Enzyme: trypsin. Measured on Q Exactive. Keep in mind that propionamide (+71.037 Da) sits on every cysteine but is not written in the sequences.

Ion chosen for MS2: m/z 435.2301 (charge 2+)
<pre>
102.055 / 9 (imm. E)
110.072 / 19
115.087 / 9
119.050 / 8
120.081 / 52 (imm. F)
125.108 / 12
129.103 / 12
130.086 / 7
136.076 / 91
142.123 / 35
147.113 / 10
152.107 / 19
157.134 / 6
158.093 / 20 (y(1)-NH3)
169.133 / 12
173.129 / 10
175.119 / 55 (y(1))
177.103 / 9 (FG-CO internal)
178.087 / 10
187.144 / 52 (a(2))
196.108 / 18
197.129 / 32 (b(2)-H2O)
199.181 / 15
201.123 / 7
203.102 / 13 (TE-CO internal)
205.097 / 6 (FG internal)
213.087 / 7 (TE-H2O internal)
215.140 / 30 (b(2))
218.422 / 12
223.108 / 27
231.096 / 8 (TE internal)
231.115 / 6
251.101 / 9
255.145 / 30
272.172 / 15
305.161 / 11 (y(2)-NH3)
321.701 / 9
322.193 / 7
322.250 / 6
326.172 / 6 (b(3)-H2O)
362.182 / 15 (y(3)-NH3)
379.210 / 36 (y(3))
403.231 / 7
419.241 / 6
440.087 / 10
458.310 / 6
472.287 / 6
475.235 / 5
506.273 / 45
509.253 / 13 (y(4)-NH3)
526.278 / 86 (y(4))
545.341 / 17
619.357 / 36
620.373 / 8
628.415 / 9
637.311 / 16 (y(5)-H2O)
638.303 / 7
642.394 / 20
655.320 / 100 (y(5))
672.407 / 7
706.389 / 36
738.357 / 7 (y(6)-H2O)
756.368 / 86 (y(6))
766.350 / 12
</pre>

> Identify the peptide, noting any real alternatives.
LTEFGFR
Match confidence: secure, 99%
Close rivals: nothing close

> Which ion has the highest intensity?
Peak at m/z 655.320, assigned y(5): the last 5 residues (EFGFR), charge 1+.

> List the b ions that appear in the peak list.
b2.

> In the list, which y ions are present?
y1, y3, y4, y5 and y6.

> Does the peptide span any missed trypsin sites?
None were missed.